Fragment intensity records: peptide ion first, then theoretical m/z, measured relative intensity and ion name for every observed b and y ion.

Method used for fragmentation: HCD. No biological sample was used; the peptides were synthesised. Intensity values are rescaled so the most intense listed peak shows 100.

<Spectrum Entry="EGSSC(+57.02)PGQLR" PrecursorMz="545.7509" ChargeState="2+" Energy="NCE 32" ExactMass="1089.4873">
<mass>175.119 187.071 274.103 285.672 288.203 361.135 365.687 409.203 416.262 452.719 473.283 521.166 570.336 730.366 817.398 961.452</mass>
<I>6.2 3.3 2.1 5.1 5.0 1.0 7.3 0.7 2.3 0.4 6.2 0.5 100.0 15.1 9.9 1.8</I>
<ann>"y1" "b2" "b3" "y5^2" "y2" "b4" "y6^2" "y7^2" "y3" "y8^2" "y4" "b5" "y5" "y6" "y7" "y9"</ann>
</Spectrum>

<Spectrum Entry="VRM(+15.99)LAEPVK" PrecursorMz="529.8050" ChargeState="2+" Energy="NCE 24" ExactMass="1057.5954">
<mass>147.113 246.181 343.234 358.692 407.218 456.752 472.277 587.333 716.376 803.433 813.429 912.497</mass>
<I>53.3 3.7 78.3 2.2 30.3 8.5 3.7 11.6 100.0 4.6 4.4 72.1</I>
<ann>"y1" "y2" "y3" "b6^2" "b7^2" "b8^2" "y4" "b5" "b6" "y7" "b7" "b8"</ann>
</Spectrum>

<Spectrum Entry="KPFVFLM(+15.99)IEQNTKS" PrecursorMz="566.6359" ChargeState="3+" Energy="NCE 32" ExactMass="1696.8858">
<mass>106.050 226.155 234.145 335.193 366.726 440.243 449.235 472.292 577.294 619.360 706.337 732.444 819.421 879.480 966.456</mass>
<I>17.4 6.5 19.1 6.0 16.7 21.6 14.9 22.4 24.5 65.2 49.1 100.0 53.5 38.7 9.5</I>
<ann>"y1" "b2" "y2" "y3" "b6^2" "b7^2" "y4" "b4" "y5" "b5" "y6" "b6" "y7" "b7" "y8"</ann>
</Spectrum>

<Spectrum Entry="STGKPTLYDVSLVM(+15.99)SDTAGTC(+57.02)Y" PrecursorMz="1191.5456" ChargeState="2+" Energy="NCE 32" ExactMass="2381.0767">
<mass>342.112 374.203 443.159 500.181 571.218 672.266 685.388 848.451 963.478 1062.547 1149.579 1262.663 1361.731</mass>
<I>100.0 8.4 13.1 10.3 8.4 7.3 17.1 18.0 16.1 16.1 11.5 14.8 14.7</I>
<ann>"y2" "b4" "y3" "y4" "y5" "y6" "b7" "b8" "b9" "b10" "b11" "b12" "b13"</ann>
</Spectrum>

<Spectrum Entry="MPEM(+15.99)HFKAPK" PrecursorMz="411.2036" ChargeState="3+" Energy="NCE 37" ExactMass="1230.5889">
<mass>147.113 244.166 295.687 315.203 364.216 437.734 443.298 502.255 550.781 590.366 727.425 1003.503</mass>
<I>35.6 100.0 3.5 31.3 7.8 2.0 12.2 1.6 4.1 16.8 10.9 1.3</I>
<ann>"y1" "y2" "y5^2" "y3" "y6^2" "y7^2" "y4" "y8^2" "y9^2" "y5" "y6" "y8"</ann>
</Spectrum>

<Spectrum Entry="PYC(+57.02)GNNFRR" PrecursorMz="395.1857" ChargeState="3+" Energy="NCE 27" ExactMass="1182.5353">
<mass>175.119 261.123 296.669 353.691 382.202 421.154 462.217 505.219 543.749</mass>
<I>3.6 3.3 0.4 0.6 8.4 0.8 66.4 0.6 100.0</I>
<ann>"y1" "b2" "y4^2" "y5^2" "y6^2" "b3" "y7^2" "b8^2" "y8^2"</ann>
</Spectrum>

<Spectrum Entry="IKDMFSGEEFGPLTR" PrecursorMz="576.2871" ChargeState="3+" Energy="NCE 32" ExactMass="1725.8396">
<mass>175.119 242.186 243.655 272.166 276.167 345.700 357.213 389.251 390.191 486.303 488.254 543.325 635.322 690.393 722.354 743.338 779.376 807.385 819.436 908.418 948.479 1005.500 1037.461 1092.532 1184.529 1241.551</mass>
<I>12.5 4.2 34.7 10.4 14.4 5.6 3.2 14.8 1.2 56.0 2.1 100.0 5.0 58.6 3.6 1.1 6.2 2.6 19.4 12.3 1.7 3.6 14.7 1.7 1.1 1.4</I>
<ann>"y1" "b2" "y4^2" "y5^2" "y2" "y6^2" "b3" "y3" "b7^2" "y4" "b4" "y5" "b5" "y6" "b6" "y13^2" "b7" "y14^2" "y7" "b8" "y8" "y9" "b9" "y10" "b10" "b11"</ann>
</Spectrum>

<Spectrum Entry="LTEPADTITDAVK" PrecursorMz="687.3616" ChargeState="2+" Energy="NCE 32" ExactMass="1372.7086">
<mass>147.113 215.139 246.181 317.218 344.182 374.216 432.245 441.234 515.774 533.293 580.296 627.298 646.377 728.346 747.425 862.452 933.489 1030.542 1159.584 1260.632</mass>
<I>9.9 18.7 4.1 7.4 2.1 0.5 8.4 0.9 70.7 26.3 0.6 0.9 16.0 0.9 23.0 28.2 24.0 100.0 13.4 4.3</I>
<ann>"y1" "b2" "y2" "y3" "b3" "y7^2" "y4" "b4" "y10^2" "y5" "y11^2" "b6" "y6" "b7" "y7" "y8" "y9" "y10" "y11" "y12"</ann>
</Spectrum>

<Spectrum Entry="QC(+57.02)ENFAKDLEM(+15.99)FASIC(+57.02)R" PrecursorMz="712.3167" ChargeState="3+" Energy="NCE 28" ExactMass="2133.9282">
<mass>175.119 289.096 335.150 377.189 418.139 448.234 450.707 497.208 535.266 606.303 693.331 728.850 750.288 753.371 802.384 859.405 900.407 923.927 1003.942 1029.449 1142.533 1257.560</mass>
<I>12.8 19.4 21.5 3.9 3.0 15.6 14.1 3.0 91.6 100.0 19.6 47.2 3.0 78.3 23.7 30.7 40.7 50.5 15.2 20.9 7.1 13.3</I>
<ann>"y1" "b2" "y2" "y6^2" "b3" "y3" "y7^2" "b8^2" "y4" "y5" "y11^2" "y12^2" "b6" "y6" "y13^2" "y14^2" "y7" "y15^2" "y16^2" "y8" "y9" "y10"</ann>
</Spectrum>

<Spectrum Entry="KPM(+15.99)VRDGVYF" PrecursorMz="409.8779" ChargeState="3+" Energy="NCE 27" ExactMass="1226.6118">
<mass>166.086 226.155 314.684 329.150 372.197 400.708 450.242 531.774 628.360 743.387 800.408 899.477</mass>
<I>100.0 2.9 0.7 11.6 8.9 14.8 90.9 93.9 0.8 3.5 2.6 20.2</I>
<ann>"y1" "b2" "b5^2" "y2" "b6^2" "b7^2" "b8^2" "b9^2" "b5" "b6" "b7" "b8"</ann>
</Spectrum>

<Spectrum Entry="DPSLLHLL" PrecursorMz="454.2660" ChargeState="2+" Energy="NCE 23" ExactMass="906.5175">
<mass>132.102 213.087 245.186 300.119 304.710 332.177 348.226 382.245 388.719 396.753 413.203 495.329 526.287 608.413 663.346 695.445 776.430 792.498</mass>
<I>6.7 51.8 14.1 28.0 0.5 10.4 9.8 29.0 17.3 93.6 8.6 69.7 7.1 33.1 23.6 100.0 8.8 3.4</I>
<ann>"y1" "b2" "y2" "b3" "y5^2" "b6^2" "y6^2" "y3" "b7^2" "y7^2" "b4" "y4" "b5" "y5" "b6" "y6" "b7" "y7"</ann>
</Spectrum>